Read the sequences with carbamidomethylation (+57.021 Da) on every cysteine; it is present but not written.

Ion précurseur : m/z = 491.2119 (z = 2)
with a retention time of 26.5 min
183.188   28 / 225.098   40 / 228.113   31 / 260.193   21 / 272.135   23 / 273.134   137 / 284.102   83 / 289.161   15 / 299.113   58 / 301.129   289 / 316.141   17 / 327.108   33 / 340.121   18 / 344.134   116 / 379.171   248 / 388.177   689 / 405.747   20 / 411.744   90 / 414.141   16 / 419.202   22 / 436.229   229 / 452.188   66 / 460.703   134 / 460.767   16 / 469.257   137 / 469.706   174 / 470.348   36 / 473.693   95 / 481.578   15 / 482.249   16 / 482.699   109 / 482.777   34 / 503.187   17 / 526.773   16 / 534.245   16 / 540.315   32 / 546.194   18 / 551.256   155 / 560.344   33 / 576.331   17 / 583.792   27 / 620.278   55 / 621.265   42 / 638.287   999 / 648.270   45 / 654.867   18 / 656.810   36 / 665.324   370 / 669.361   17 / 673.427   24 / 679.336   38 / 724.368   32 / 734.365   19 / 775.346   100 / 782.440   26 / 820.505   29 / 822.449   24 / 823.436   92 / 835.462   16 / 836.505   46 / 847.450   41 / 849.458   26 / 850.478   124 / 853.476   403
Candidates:
1) [Carbamyl]-YHSDFNR [99%]
Molecular formula: C42H56N14O14
Precursor mass error: -0.8 ppm
Explained intensity: 48%
Bonds covered: 5 of 6
Source protein: Scaffold attachment factor B1 (SAFB, Q15424)
Residues: 736-742
Taxon: Homo sapiens
Matched peaks:
y5: 638.29
y6 2+: 388.18
y6-H2O 2+: 379.17
y3: 436.23
y4: 551.26
b2: 344.13
p-NH3 2+: 482.70
y6: 775.35
y5-H2O: 620.28
y5-NH3: 621.27
int. HS: 225.10
y2-NH3: 272.14
y3-NH3: 419.20
b4: 546.19
int. HSD: 340.12
a2: 316.14
y2: 289.16

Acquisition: Source species: Homo sapiens. Recorded for this sample: strain: BT-474; material: cultured breast cancer cells; extract: full proteome, hydrophilic strong anion exchange fractionation; fraction: 12. The peptides come from proteins digested with trypsin. Precursors were fragmented using HCD.